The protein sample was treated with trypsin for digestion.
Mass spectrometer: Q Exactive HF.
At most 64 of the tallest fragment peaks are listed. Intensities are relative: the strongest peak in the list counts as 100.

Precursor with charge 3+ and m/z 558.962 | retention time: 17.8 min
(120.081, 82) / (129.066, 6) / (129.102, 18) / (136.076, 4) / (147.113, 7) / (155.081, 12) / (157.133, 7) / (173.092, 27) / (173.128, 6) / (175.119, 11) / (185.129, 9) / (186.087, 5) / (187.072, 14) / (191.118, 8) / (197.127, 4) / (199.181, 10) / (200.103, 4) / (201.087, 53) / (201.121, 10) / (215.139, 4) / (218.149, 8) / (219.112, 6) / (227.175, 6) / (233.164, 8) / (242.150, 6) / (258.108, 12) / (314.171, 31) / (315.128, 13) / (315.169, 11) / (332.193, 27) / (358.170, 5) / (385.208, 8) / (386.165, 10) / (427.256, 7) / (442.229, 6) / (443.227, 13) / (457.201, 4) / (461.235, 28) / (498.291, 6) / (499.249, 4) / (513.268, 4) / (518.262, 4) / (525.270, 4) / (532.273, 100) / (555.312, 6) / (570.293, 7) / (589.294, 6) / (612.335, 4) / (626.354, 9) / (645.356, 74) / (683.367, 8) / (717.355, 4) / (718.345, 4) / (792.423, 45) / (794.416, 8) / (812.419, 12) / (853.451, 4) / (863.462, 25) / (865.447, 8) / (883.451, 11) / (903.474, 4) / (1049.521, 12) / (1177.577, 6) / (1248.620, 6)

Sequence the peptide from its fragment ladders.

With a charge of 3+, the precursor at m/z 558.962 amounts to 1673.864 Da as a neutral molecule.

y series, read from the C-terminus, beginning at water plus a proton (19.018):
y1 147.113: +128.095 = K
y2 218.149: +71.036 = A
y3 332.193: +114.044 = N
y4 461.235: +129.042 = E
y5 532.273: +71.038 = A
y6 645.356: +113.083 = L/I
y7 792.423: +147.067 = F
y8 863.462: +71.039 = A
y10 1049.521: +186.059 = a gap that could be A + D, or E + G
y 1177.577: +128.056 = a gap that could be Q, or A + G
y 1248.620: +71.043 = A
Spacing between the final y ion and MH+: 426.25 = a gap that this step does not resolve

Starting from a proton (1.007), the b series reads from the N-terminus:
b2 201.087: +200.080 = a gap that could be A + E, or C + P
b3 314.171: +113.084 = L/I
b4 427.256: +113.085 = L/I
b5 498.291: +71.035 = A
b6 555.312: +57.021 = G
b7 626.354: +71.042 = A
b8 683.367: +57.013 = G
b9 812.419: +129.052 = E
b10 883.451: +71.032 = A

Partial sequence: <gap 200.080>LLAGAGEAFLAENAK. Mass does not tell L from I, so L stands for either.

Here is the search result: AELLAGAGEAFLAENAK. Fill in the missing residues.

200.080: AE, 200.080 by calculation
Its calculated mass is 1673.862 Da, and the precursor gives 1673.864.

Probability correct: 0.99
Fragment matches:
- y5, 532.273
- F immonium, 120.081
- y6, 645.356
- b2, 201.087
- y7, 792.423
- b3, 314.171
- y4, 461.235
- a2, 173.092
- y3, 332.193
- y8, 863.462
- y1-H2O, 129.102
- int GE, 187.072
- y4-H2O, 443.227
- int AEN, 315.128
- y10, 1049.521
- b9, 812.419
- int AGE, 258.108
- b10, 883.451
- y3-NH3, 315.169
- y2-NH3, 201.121
- int AENA, 386.165
- int LL-CO, 199.181
- int LA, 185.129
- b7, 626.354
- int AF-CO, 191.118
- y2, 218.149
- b8, 683.367
- b10-H2O, 865.447
- int LA-CO, 157.133
- y1, 147.113
- b4, 427.256
- y13, 1248.620
- b5, 498.291
- y12, 1177.577
- b6, 555.312
- int LAG, 242.150
- int AG, 129.066
- y12++, 589.294
- int AF, 219.112
- int LL, 227.175
- int NA, 186.087
- int AGA, 200.103
- y10++, 525.270